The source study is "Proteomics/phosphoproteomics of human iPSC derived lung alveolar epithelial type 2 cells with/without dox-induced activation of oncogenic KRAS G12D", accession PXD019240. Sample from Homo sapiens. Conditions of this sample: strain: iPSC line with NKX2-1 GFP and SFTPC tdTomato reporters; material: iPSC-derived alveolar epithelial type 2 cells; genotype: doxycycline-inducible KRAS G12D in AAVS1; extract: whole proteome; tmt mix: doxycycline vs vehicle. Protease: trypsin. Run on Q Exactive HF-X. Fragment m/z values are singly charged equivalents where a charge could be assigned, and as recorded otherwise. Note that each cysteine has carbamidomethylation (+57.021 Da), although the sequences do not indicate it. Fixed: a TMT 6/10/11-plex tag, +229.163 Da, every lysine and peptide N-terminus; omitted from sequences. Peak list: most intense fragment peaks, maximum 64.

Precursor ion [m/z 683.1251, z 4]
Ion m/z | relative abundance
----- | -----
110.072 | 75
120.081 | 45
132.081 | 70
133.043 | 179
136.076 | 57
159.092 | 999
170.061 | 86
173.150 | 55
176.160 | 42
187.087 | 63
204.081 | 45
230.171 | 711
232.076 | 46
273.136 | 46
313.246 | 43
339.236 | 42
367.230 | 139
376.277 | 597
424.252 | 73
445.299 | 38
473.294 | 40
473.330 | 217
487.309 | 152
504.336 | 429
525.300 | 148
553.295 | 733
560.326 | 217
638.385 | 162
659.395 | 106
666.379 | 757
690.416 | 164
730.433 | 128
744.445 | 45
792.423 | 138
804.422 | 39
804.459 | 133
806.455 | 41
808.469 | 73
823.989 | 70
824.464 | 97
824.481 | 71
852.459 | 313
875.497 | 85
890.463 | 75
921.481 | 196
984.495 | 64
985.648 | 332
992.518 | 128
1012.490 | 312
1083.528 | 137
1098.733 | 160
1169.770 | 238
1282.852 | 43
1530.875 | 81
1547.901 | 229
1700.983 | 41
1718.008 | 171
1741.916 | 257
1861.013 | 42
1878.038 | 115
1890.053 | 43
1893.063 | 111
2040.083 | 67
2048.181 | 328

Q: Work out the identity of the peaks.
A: 376.277: y1 +K, 504.336: y2 +Q, 690.416: y3 +W, 804.459: y4 +N, 875.497: y5 +A, 1547.901: y9, 823.989: y10++ +V, 1718.008: y11 +A, 1878.038: y12 +C, 367.230: b1 +H, 424.252: b2 +G, 553.295: b3 +E, 666.379: b4 +L, 852.459: b5 +W, 1012.490: b6 +C, 1083.528: b7 +A, 1741.916: b11, 2040.083: b14 +IAN, 487.309: y2-NH3, 1530.875: y9-NH3, 1700.983: y11-NH3, 1861.013: y12-NH3, 339.236: a1, 525.300: a3, 638.385: a4, 824.464: a5, 984.495: a6, 204.081: int CA-CO, 232.076: int CA, 445.299: int SK, 473.294: int KD, 560.326: int SKD, 659.395: int VSKD, 110.072: immonium H, 133.043: immonium C(cam), 159.092: immonium W, 230.171: cleaved tag

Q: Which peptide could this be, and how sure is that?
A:
#1 HGELWCAVSKDIANWQK, probability 99%

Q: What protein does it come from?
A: Pre-mRNA-processing factor 6 (PRPF6, O94906), residues 908 to 924.

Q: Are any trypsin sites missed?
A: Yes: after K10 (1 in all).

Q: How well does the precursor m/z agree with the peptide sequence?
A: That is an error of -0.5 ppm, since the calculated m/z is 683.1255.